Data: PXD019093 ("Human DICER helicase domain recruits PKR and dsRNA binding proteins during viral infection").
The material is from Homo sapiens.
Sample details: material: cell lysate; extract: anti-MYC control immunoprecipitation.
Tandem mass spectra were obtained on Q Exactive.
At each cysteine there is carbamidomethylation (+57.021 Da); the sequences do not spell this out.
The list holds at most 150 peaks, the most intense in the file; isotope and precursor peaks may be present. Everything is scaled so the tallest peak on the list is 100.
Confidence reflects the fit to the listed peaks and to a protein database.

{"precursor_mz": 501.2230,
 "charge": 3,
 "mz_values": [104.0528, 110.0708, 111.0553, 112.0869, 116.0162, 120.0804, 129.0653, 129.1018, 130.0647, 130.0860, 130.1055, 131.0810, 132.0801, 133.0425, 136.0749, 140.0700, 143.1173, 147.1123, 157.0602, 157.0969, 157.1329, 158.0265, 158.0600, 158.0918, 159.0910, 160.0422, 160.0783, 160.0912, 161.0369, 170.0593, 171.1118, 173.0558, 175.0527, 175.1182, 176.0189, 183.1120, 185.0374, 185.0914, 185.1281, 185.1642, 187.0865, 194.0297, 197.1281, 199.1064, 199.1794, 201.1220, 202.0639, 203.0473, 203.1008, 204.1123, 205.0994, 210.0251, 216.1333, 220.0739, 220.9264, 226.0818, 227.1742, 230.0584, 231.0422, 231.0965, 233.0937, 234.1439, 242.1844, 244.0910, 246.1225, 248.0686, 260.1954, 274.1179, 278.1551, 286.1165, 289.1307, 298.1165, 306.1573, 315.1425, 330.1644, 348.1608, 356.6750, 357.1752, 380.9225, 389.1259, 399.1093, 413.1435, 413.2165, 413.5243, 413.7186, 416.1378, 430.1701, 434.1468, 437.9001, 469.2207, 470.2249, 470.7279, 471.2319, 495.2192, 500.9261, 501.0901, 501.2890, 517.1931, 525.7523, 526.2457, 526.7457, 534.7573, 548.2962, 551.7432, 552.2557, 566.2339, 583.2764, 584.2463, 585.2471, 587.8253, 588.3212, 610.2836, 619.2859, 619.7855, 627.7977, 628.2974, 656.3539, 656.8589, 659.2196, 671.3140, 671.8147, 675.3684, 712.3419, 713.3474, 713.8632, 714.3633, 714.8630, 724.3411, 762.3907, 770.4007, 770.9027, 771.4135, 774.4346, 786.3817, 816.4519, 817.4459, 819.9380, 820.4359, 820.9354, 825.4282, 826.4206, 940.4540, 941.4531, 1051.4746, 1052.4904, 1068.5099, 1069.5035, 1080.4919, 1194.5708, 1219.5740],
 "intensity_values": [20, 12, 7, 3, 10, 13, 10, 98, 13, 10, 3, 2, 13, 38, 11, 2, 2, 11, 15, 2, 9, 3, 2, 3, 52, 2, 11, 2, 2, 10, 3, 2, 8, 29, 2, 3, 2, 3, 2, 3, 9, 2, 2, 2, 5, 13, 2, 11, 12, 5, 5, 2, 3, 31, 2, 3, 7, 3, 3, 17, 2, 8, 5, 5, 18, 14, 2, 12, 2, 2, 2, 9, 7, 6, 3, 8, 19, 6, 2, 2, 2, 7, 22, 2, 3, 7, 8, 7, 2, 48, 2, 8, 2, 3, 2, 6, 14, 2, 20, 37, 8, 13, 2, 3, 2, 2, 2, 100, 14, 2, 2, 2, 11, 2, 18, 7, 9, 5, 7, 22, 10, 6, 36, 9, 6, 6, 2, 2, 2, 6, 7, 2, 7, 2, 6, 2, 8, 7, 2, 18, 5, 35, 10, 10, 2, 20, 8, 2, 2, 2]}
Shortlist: {"CSWQDLKDYMR": "90%"}
Formula: C64H96N18O20S2
Precursor mass error: -1.2 ppm
Intensity explained: 59%
Bond coverage: 10 of 10
Precursor neutral mass: 1500.647 Da
Order not shown by the fragments: none
Assigned peaks:
m/z 104.05: imm. M
m/z 112.09: imm. R-NH3
m/z 133.04: a1
m/z 136.07: imm. Y
m/z 158.09: y1-NH3
m/z 159.09: imm. W
m/z 160.09: imm. W iso1
m/z 175.12: y1
m/z 220.07: a2
m/z 230.06: b2-H2O
m/z 242.18: int. LK
m/z 244.09: int. QD
m/z 246.12: int. SW-CO
m/z 248.07: b2
m/z 274.12: int. SW
m/z 289.13: y2-NH3
m/z 306.16: y2
m/z 315.14: int. WQ
m/z 348.16: y5-NH3^2
m/z 356.68: y5^2
m/z 357.18: int. QDL
m/z 413.22: y6^2
m/z 413.72: y6^2 iso1
m/z 416.14: b3-H2O
m/z 430.17: int. WQD
m/z 434.15: b3
m/z 469.22: y3
m/z 470.22: y3 iso1
m/z 470.73: y7^2
m/z 471.23: y7^2 iso1
m/z 495.22: precursor-H2O^3
m/z 525.75: y8-H2O^2
m/z 526.25: y8-NH3^2
m/z 526.75: y8-NH3^2 iso1
m/z 534.76: y8^2
m/z 566.23: y4-H2O
m/z 584.25: y4
m/z 585.25: y4 iso1
m/z 619.29: y9-NH3^2
m/z 619.79: y9-NH3^2 iso1
m/z 627.80: y9^2
m/z 628.30: y9^2 iso1
m/z 659.22: b5-H2O
m/z 671.31: y10^2
m/z 671.81: y10^2 iso1
m/z 712.34: y5
m/z 713.35: y5 iso1
m/z 825.43: y6
m/z 826.42: y6 iso1
m/z 940.45: y7
m/z 941.45: y7 iso1
m/z 1051.47: y8-NH3
m/z 1052.49: y8-NH3 iso1
m/z 1068.51: y8
m/z 1069.50: y8 iso1